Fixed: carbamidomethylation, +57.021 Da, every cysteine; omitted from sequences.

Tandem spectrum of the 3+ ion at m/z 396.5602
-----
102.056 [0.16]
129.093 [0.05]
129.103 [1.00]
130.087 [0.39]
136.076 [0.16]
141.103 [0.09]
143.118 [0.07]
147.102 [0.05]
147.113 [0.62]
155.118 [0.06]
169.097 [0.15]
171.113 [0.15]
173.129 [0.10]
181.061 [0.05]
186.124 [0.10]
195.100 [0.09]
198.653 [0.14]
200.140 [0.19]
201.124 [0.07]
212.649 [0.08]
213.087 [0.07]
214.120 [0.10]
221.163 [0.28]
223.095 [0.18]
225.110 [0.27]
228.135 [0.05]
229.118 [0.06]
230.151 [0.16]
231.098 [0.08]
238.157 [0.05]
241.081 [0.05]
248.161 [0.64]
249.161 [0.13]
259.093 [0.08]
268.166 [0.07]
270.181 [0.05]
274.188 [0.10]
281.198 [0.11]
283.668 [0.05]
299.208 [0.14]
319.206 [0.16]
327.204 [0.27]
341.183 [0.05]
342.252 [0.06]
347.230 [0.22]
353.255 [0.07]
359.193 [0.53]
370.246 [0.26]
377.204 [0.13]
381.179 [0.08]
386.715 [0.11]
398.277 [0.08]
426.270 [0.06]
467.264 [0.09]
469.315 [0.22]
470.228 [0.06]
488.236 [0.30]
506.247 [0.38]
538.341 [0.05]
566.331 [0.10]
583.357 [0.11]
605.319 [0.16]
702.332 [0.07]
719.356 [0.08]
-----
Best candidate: AKVAVNVEETK
Estimated probability: 0.99
Modified residues: none | Calculated monoisotopic mass: 1186.6558 Da | Precursor mass error: +2.5 ppm | Bond coverage: 9 of 10 | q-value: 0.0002 | Measured neutral mass: 1186.659 Da | Order not shown by the fragments: A1-K2
Interpreted peaks: 102.056 immonium E; 129.103 y1-H2O; 130.087 y1-NH3; 141.103 b3-H2O(2+); 143.118 int(VA-CO); 147.113 y1; 171.113 int(VA); 186.124 int(VN-CO); 200.140 b2; 201.124 int(VE-CO); 213.087 int(ET-H2O); 214.120 int(VN); 229.118 int(VE); 230.151 y2-H2O; 231.098 int(ET); 241.081 int(EE-H2O); 248.161 y2; 259.093 int(EE); 270.181 int(VAV); 281.198 b3-H2O; 283.668 b6-NH3(2+); 299.208 b3; 342.252 a4; 359.193 y3-H2O; 370.246 b4; 377.204 y3; 398.277 int(KVAV); 469.315 b5; 488.236 y4-H2O; 506.247 y4; 566.331 b6-NH3; 583.357 b6; 605.319 y5; 702.332 y6-NH3; 719.356 y6

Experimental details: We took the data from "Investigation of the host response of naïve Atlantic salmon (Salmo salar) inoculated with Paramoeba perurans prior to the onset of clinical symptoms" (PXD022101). The sample derives from Salmo salar. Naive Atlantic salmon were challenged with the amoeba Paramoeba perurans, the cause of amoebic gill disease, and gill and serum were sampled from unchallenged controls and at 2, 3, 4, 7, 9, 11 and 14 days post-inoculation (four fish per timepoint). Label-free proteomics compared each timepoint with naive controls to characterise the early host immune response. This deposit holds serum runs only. Sample details: material: blood serum. Digestion: trypsin. Fragmentation: HCD; instrument: Q Exactive.